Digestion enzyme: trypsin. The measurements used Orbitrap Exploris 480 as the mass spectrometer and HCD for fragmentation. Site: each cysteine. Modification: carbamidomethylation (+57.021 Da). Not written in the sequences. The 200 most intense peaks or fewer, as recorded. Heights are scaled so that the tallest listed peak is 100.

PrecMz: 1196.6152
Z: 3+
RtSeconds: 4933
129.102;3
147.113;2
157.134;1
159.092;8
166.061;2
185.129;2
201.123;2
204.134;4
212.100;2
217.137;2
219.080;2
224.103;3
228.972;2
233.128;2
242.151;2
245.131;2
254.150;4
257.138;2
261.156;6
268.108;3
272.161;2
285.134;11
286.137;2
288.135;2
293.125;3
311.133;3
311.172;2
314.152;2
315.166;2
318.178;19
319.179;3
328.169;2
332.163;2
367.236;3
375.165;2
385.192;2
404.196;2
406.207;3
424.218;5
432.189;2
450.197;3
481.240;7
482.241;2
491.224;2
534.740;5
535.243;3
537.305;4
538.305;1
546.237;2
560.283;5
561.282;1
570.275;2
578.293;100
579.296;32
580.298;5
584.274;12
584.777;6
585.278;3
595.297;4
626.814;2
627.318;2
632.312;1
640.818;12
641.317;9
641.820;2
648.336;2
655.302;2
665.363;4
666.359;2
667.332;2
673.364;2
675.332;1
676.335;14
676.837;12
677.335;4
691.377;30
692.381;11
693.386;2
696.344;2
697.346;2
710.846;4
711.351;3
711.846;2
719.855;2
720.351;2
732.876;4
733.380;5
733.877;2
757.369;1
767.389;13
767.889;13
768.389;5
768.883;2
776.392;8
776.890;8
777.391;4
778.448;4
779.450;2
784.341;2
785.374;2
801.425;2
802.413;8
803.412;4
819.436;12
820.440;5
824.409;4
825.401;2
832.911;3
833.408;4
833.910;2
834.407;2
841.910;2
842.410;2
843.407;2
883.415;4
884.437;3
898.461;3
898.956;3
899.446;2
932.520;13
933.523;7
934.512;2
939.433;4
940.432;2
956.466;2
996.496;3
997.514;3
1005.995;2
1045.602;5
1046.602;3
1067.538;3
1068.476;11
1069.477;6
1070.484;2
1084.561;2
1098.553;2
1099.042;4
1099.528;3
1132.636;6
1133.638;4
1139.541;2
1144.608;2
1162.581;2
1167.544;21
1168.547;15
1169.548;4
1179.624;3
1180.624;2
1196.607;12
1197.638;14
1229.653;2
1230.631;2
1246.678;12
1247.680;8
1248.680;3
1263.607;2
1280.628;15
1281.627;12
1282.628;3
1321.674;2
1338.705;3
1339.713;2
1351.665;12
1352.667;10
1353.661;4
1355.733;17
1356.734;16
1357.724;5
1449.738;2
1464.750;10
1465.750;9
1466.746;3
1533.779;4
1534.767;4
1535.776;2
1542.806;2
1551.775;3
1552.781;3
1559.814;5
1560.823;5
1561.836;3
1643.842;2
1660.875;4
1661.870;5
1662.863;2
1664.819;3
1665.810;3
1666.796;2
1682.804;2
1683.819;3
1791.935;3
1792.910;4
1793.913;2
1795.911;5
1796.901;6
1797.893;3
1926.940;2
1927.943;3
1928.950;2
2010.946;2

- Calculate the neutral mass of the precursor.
  3586.824 Da, the result of (m/z minus 1.00728) times 3.

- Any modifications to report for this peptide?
  No, none.

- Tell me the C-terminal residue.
  The residue is lysine (K).

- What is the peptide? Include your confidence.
  FHPNVTQDEVIALSMIMTWKNSLLQLPYGGGK
ID confidence: firm, 99%

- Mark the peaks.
  y1-18 (129.102); y1 (147.113); int IA-28 (157.134); imm(W) (159.092); int IA (185.129); int VT (201.123); y2 (204.134); int MI-28 (217.137); int SM (219.080); int LQ (242.151); int MI (245.131); int ALS-18 (254.150); a2 (257.138); y3 (261.156); int ALS (272.161); b2 (285.134); b2+i (286.137); int TW (288.135); int PNV (311.172); int LSM-18 (314.152); int NVT (315.166); y4 (318.178); y4+i (319.179); int LSM (332.163); int PYGG (375.165); b7-17(2+) (404.196); int PYGGG (432.189); y5 (481.240); y5+i (482.241); b9(2+) (534.740); b9(2+)+i (535.243); y6 (578.293); y6+i (579.296); y6+2i (580.298); b10(2+) (584.274); b10(2+)+i (584.777); b10(2+)+2i (585.278); b5 (595.297); b11(2+) (640.818); b11(2+)+i (641.317); b11(2+)+2i (641.820); int PNVTQD (655.302); b12-18(2+) (667.332); b12(2+) (676.335); b12(2+)+i (676.837); b12(2+)+2i (677.335); y7 (691.377); y7+i (692.381); y7+2i (693.386); b6 (696.344); b6+i (697.346); b13(2+) (732.876); b13(2+)+i (733.380); b13(2+)+2i (733.877); b14-18(2+) (767.389); b14-18(2+)+i (767.889); b14-18(2+)+2i (768.389); b14(2+) (776.392); b14(2+)+i (776.890); b14(2+)+2i (777.391); y8-17 (802.413); y8-17+i (803.412); y8 (819.436); y8+i (820.440); b7 (824.409); b15-18(2+) (832.911); b15-17(2+) (833.408); b15-17(2+)+i (833.910); b15-17(2+)+2i (834.407); b15(2+) (841.910); b15(2+)+i (842.410); b16(2+) (898.461); b16(2+)+i (898.956); y9 (932.520); y9+i (933.523); b8 (939.433); b8+i (940.432); b18-17(2+) (1005.995); y10 (1045.602); y10+i (1046.602); b9 (1068.476); b9+i (1069.477); b9+2i (1070.484); y11 (1132.636); y11+i (1133.638); a10 (1139.541); b20-18(2+) (1162.581); b10 (1167.544); b10+i (1168.547); b10+2i (1169.548); y12-17 (1229.653); y12 (1246.678); y12+i (1247.680); y12+2i (1248.680); b11-17 (1263.607); b11 (1280.628); b11+i (1281.627); b11+2i (1282.628); b12 (1351.665); b12+i (1352.667); b12+2i (1353.661); b13 (1464.750); b13+i (1465.750); b13+2i (1466.746); b14-18 (1533.779); b14 (1551.775); b14+i (1552.781); y30-17(2+) (1643.842); b15-18 (1664.819); b15-18+i (1665.810); b16 (1795.911); b16+i (1796.901); b16+2i (1797.893); b17 (1926.940); b17+i (1927.943); b17+2i (1928.950)

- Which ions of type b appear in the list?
  b2, b5, b6, b7, b8, b9, b10, b11, b12, b13, b14, b15, b16 and b17.

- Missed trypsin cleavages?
  Yes, 1: after K20.